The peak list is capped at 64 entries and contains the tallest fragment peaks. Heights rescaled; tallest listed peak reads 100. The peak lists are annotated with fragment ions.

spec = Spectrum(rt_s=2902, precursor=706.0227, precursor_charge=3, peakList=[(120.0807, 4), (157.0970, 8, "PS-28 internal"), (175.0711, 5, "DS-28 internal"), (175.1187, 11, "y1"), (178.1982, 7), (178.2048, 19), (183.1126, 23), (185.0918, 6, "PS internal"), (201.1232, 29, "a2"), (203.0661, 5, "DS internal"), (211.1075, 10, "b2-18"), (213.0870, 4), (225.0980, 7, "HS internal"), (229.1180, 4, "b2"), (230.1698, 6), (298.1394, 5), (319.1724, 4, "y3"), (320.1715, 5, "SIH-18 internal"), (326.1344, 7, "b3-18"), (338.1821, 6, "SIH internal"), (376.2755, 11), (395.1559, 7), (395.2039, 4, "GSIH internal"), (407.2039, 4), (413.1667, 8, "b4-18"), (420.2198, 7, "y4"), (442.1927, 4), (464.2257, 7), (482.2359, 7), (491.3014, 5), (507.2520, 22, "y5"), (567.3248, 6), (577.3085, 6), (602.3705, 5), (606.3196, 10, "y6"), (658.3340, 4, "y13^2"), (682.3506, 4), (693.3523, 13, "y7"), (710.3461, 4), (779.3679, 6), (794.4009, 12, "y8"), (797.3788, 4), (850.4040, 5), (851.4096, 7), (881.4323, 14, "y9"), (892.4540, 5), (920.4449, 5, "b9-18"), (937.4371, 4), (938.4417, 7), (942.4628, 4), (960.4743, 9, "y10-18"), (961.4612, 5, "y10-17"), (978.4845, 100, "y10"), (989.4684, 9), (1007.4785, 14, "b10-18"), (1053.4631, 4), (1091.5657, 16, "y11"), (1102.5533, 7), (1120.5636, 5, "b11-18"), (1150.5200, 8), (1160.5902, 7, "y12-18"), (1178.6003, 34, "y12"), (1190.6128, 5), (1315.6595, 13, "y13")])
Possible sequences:
1. EVDSLGSIHSIPSTSVSTGSR - 99%
Formula: C87H146N26O35; Calculated mass: 2115.0444 Da; Precursor mass error: +0.9 ppm; Cleavages seen: 13 of 20; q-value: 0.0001; Protein: Serine/threonine-protein kinase TAO3 (Taok3, Q8BYC6); Residues whose order the peaks leave open: E1-V2, D3-I8, G19-S20

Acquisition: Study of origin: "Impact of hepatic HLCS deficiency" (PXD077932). The sample was prepared from Mus musculus. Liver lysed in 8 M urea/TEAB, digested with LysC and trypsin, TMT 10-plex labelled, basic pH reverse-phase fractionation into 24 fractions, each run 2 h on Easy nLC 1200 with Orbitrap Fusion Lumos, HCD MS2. Sample details: run type: fraction series; material: liver; genotype: Hlcs floxed; time: 24 h fasted; tmt mix: eGFP-injected control and iCre-injected Hlcs liver knockout; fraction: 9. Proteolytic enzyme: trypsin. Fragmentation by HCD; spectra measured on Orbitrap Fusion Lumos.